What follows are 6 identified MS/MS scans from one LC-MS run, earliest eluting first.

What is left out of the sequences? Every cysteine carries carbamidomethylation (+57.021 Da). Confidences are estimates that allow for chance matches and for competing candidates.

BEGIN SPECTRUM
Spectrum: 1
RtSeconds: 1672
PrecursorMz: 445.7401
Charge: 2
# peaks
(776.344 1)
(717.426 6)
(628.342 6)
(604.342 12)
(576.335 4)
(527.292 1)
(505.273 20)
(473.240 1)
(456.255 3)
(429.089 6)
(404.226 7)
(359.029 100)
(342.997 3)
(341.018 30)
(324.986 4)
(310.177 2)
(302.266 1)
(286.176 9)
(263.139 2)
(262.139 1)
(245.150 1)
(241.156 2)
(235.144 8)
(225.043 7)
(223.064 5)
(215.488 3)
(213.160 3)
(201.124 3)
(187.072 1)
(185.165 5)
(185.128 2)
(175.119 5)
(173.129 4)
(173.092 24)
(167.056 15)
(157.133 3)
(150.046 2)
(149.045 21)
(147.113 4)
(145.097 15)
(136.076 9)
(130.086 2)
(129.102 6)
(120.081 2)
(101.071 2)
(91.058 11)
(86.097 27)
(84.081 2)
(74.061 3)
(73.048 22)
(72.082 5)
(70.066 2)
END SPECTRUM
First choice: YVTAPSPR
Est. probability: 0.90
Explained intensity: 10% | Stretches of unproven order: Y1-V2, P5-P7
Fragment annotation: 175.119: y1; 456.255: y4; 527.292: y5; 628.342: y6; 263.139: b2; 235.144: a2; 70.066: P immonium; 72.082: V immonium; 74.061: T immonium; 136.076: Y immonium
Further peaks fit a co-eluting peptide: TALVTGATR (2+), giving 173.092: b2; 286.176: b3; 404.226: y4; 505.273: y5; 604.342: y6; 717.426: y7

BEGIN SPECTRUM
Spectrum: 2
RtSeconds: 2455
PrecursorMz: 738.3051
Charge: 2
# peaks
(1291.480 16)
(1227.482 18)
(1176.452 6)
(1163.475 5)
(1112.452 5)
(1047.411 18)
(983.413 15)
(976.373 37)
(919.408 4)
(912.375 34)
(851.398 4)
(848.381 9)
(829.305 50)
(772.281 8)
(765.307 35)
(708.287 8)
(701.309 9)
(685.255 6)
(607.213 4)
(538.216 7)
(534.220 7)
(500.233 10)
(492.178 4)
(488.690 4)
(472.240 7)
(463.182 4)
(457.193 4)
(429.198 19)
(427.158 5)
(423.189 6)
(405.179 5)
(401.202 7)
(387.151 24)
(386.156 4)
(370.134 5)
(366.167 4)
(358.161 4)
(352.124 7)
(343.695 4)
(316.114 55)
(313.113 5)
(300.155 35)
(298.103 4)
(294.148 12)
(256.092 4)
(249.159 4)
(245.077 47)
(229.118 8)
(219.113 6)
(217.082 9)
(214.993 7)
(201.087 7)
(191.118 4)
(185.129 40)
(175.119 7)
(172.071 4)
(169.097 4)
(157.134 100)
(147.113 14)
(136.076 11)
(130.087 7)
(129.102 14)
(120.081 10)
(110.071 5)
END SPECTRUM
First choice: AIDEAFGSM(+15.99)DEM(+15.99)K
Est. probability: 0.99
Explained intensity: 82% | Stretches of unproven order: A1-I2
Fragment annotation: 147.113: y1; 294.148: y2; 423.189: y3; 538.216: y4; 685.255: y5; 772.281: y6; 829.305: y7; 976.373: y8; 488.690: y8++; 1047.411: y9; 1176.452: y10; 1291.480: y11; 185.129: b2; 300.155: b3; 429.198: b4; 500.233: b5; 129.102: y1-H2O; 130.087: y1-NH3; 405.179: y3-H2O; 708.287: y6-CH4SO; 765.307: y7-CH4SO; 912.375: y8-CH4SO; 983.413: y9-CH4SO; 1112.452: y10-CH4SO; 1227.482: y11-CH4SO; 157.134: a2; 401.202: a4; 472.240: a5; 191.118: internal AF-CO; 201.087: internal EA; 217.082: internal DE-CO; 219.113: internal AF; 229.118: internal ID; 245.077: internal DE; 298.103: internal DEA-H2O; 316.114: internal DEA; 358.161: internal IDE; 463.182: internal DEAF; 120.081: F immonium

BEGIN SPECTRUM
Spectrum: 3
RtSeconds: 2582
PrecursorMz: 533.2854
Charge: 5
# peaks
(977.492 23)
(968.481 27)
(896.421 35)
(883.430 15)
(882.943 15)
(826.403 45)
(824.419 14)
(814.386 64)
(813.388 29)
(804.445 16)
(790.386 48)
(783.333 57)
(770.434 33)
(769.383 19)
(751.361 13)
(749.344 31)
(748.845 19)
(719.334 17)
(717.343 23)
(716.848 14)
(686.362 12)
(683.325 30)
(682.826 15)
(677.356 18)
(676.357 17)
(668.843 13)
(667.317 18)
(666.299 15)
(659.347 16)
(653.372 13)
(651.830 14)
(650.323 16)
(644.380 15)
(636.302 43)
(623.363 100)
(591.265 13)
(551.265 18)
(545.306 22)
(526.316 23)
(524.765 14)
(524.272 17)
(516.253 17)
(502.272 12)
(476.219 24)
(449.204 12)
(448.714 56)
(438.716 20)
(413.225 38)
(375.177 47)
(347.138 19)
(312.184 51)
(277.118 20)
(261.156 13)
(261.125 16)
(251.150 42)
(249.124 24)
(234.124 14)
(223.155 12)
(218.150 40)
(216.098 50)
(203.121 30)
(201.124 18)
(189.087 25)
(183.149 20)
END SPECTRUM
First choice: DTKRPDVQQFHNANIKFPLTHR
Est. probability: 0.90
Explained intensity: 22% | Stretches of unproven order: D1-A13, T20-R22
Fragment annotation: 413.225: y3; 526.316: y4; 623.363: y5; 312.184: y5++; 770.434: y6; 769.383: b13++; 826.403: b14++; 551.265: b14+++; 882.943: b15++; 189.087: a2

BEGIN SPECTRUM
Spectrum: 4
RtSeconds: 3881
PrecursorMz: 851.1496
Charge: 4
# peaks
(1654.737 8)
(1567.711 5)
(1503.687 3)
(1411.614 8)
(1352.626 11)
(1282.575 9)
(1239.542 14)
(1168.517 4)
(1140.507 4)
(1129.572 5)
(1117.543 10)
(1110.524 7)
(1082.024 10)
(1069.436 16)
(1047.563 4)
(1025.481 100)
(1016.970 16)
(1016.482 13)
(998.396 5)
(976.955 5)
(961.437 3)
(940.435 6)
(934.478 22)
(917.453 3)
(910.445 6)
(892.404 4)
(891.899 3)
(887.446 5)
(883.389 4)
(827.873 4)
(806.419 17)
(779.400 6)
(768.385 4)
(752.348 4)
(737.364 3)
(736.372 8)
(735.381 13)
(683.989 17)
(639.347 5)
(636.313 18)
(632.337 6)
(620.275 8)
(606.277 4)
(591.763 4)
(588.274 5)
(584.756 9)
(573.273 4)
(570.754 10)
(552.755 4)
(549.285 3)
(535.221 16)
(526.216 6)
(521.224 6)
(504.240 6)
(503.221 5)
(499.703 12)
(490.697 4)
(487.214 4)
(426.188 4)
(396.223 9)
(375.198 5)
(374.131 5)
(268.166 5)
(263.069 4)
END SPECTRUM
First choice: GRGGSTGYDM(+15.99)AVALPGLQSGVEGDAEMFKENNK
Est. probability: 0.99
Explained intensity: 68% | Stretches of unproven order: G1-G7, Y8-D9, G16-L17, G20-V21, G23-D24, A25-E26, N31-K33
Fragment annotation: 375.198: y3; 504.240: y4; 632.337: y5; 779.400: y6; 910.445: y7; 1110.524: y9; 1282.575: y11; 1411.614: y12; 1567.711: y14; 1654.737: y15; 827.873: y15++; 891.899: y16++; 976.955: y18++; 1025.481: y19++; 683.989: y19+++; 1082.024: y20++; 1117.543: y21++; 573.273: b7; 426.188: b9++; 998.396: b10; 499.703: b10++; 1069.436: b11; 535.221: b11++; 584.756: b12++; 1239.542: b13; 620.275: b13++; 1352.626: b14; 487.214: y4-NH3; 883.389: y16-NH3++; 1016.482: y19-H2O++; 1016.970: y19-NH3++; 490.697: b10-H2O++; 526.216: b11-H2O++; 263.069: internal DM(+15.99); 268.166: internal LPG; 396.223: internal PGLQ; 892.404: y16++ isotope
Further peaks fit a co-eluting peptide: TSDVKDQIELSGNDIQAVSMTAAR (3+), giving 549.285: y5; 636.313: y6; 735.381: y7; 806.419: y8; 887.446: b8; 934.478: y9; 1047.563: y10; 1129.572: b10

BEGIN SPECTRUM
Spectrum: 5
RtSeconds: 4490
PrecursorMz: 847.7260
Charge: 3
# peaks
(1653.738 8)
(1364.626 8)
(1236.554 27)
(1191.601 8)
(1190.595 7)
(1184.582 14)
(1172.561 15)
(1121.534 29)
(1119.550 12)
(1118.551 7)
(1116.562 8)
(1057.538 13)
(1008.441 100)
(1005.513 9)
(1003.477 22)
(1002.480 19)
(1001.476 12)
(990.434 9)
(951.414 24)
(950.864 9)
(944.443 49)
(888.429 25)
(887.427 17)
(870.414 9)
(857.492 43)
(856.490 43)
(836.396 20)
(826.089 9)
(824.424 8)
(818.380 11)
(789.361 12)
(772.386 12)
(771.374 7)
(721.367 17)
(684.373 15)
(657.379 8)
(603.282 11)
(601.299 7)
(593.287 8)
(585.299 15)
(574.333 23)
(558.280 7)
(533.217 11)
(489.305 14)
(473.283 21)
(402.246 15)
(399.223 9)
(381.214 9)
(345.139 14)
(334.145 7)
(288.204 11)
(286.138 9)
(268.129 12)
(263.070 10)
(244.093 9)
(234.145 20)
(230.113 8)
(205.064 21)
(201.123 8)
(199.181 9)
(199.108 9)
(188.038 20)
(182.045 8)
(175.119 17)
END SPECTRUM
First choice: GM(+15.99)PTSLWVSTTQDLGDDM(+15.99)TANLR
Est. probability: 0.99
Explained intensity: 60% | Stretches of unproven order: G1-M2, P3-L6, S9-T11
Fragment annotation: 175.119: y1; 288.204: y2; 402.246: y3; 473.283: y4; 574.333: y5; 721.367: y6; 836.396: y7; 951.414: y8; 1008.441: y9; 1121.534: y10; 1236.554: y11; 1364.626: y12; 1653.738: y15; 205.064: b2; 603.282: b6; 789.361: b7; 888.429: b8; 818.380: y7-H2O; 887.427: y8-CH4SO; 944.443: y9-CH4SO; 990.434: y9-H2O; 1172.561: y11-CH4SO; 870.414: b8-H2O; 199.108: internal PT; 201.123: internal SL; 230.113: internal TQ; 244.093: internal QD; 263.070: internal DM(+15.99); 268.129: internal PTS-H2O; 286.138: internal PTS; 345.139: internal TQD; 399.223: internal PTSL; 684.373: internal PTSLWV

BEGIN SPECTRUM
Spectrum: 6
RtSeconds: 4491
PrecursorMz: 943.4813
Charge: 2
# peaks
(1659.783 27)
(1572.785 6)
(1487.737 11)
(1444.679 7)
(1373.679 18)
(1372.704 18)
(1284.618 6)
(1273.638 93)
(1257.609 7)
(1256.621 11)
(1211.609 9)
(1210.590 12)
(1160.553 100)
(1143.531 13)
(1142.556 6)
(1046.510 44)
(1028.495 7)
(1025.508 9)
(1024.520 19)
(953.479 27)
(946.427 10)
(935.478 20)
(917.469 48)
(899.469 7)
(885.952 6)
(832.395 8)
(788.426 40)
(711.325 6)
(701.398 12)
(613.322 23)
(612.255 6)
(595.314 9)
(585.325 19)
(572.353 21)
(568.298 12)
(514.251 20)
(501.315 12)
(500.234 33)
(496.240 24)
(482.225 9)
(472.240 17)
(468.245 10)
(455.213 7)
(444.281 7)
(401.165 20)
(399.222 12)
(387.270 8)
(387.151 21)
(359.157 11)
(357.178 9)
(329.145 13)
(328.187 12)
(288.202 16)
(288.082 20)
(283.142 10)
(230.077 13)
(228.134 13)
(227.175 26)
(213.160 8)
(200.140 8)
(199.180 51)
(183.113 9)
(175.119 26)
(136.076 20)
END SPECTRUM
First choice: LLGDDVLNEESEANVLR
Est. probability: 0.99
Explained intensity: 69% | Stretches of unproven order: G3-D4
Fragment annotation: 175.119: y1; 288.202: y2; 387.270: y3; 501.315: y4; 572.353: y5; 701.398: y6; 788.426: y7; 917.469: y8; 1046.510: y9; 1160.553: y10; 1273.638: y11; 1372.704: y12; 1487.737: y13; 1659.783: y15; 227.175: b2; 399.222: b4; 514.251: b5; 613.322: b6; 1028.495: y9-H2O; 1143.531: y10-NH3; 1256.621: y11-NH3; 496.240: b5-H2O; 595.314: b6-H2O; 199.180: a2; 585.325: a6; 200.140: internal LN-CO; 213.160: internal VL; 228.134: internal LN; 288.082: internal GDD; 328.187: internal DVL; 357.178: internal LNE; 387.151: internal GDDV; 401.165: internal LGDD

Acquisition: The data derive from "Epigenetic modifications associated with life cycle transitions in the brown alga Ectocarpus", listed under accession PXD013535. Sample source (organism): Ectocarpus siliculosus. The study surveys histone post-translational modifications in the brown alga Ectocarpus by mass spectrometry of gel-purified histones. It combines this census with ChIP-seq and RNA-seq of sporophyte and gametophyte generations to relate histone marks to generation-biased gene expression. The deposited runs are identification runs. Experimental condition: strain: Ec32; material: histones from isolated nuclei; extract: acid-extracted histones, SDS-PAGE gel band, protease digest. Enzyme used for proteolysis: trypsin. MS/MS on Q Exactive HF-X, fragmentation by HCD.